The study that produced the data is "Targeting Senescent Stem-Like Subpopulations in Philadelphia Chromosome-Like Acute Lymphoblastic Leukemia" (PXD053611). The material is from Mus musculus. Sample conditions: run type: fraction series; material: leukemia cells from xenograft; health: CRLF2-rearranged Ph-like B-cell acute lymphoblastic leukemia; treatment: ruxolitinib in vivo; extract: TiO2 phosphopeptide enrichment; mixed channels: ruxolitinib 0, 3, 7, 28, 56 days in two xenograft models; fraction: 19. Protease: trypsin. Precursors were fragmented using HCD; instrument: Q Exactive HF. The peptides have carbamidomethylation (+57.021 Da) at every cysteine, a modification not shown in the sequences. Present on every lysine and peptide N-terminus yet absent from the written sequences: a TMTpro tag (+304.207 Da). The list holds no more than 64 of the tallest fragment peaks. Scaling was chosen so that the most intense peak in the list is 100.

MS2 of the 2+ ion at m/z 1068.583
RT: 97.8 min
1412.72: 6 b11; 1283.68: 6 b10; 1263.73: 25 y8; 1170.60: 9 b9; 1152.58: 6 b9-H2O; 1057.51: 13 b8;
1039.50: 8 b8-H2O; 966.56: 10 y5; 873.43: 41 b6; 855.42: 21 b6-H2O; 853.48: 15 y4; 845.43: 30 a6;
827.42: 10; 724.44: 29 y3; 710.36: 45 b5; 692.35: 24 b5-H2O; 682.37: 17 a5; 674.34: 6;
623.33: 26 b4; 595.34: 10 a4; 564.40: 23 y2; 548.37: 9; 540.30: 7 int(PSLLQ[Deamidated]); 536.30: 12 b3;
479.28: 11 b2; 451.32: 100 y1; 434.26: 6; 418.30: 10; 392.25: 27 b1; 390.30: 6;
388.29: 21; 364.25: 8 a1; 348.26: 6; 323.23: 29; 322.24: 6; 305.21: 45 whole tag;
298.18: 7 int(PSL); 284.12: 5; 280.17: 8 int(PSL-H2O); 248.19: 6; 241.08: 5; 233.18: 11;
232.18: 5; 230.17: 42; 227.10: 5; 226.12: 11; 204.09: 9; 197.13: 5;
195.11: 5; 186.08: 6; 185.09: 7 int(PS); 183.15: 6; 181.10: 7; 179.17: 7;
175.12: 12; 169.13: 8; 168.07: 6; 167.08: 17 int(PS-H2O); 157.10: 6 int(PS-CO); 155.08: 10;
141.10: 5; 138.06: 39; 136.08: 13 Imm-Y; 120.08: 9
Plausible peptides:
1. SSGSSYPSLLQ[Deamidated]CLK: very strong
Molecular formula: C81[13C]14H156N18[15N]4O30S | Calculated monoisotopic mass: 2135.1430 Da | Cleavages seen: 12 of 13 | Order taken from the database: P7-S8